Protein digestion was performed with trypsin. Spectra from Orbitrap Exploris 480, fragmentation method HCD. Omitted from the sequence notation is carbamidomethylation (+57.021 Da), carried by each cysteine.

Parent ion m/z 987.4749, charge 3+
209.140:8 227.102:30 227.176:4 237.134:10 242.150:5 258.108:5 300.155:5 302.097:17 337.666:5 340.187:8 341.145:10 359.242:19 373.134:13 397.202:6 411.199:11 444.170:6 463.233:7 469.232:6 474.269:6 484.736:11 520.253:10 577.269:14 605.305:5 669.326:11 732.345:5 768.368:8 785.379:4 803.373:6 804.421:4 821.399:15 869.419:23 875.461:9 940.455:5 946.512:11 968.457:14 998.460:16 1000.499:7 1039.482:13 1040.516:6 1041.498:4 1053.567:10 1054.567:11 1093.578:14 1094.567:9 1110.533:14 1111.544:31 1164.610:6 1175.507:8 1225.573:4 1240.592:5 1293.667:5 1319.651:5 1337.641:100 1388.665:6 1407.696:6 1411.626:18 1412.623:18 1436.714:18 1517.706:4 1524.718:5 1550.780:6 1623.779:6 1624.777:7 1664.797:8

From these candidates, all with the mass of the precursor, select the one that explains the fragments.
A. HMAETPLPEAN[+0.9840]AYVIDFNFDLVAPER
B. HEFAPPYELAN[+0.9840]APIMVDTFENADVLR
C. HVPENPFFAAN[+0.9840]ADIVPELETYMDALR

Answer: C (HVPENPFFAAN[+0.9840]ADIVPELETYMDALR).

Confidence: near certain, 98%
Interpreted peaks: y_11+ 1337.641, y_9+ 1111.544, PE internal 227.102, y_7+ 869.419, y_3+ 359.242, b_13+ isotope 1412.623, b_13+ 1411.626, y_12+ 1436.714, N[+0.9840]AD internal 302.097, y_8+ 998.460, b_7+ 821.399, b_10+ 1110.533, b_8+ 968.457, b_5+ 577.269, AN[+0.9840]AD internal 373.134, b_9+ 1039.482, b_8++ 484.736, b_7++ 411.199, y_11++ 669.326, PEN internal 341.145, b_9++ 520.253, b_2+ 237.134, y_6+ 768.368, PEL internal 340.187, a_2+ 209.140, y_14+ 1664.797, b_15+ isotope 1624.777, b_4+ 463.233, PELE internal 469.232, b_7-H2O+ 803.373, y_4+ 474.269, b_15+ 1623.779, y_11-H2O+ 1319.651, y_10+ 1240.592, b_14+ 1524.718, b_6++ 337.666, ADI internal 300.155, y_5+ 605.305, AAN[+0.9840] internal 258.108, b_11+ 1225.573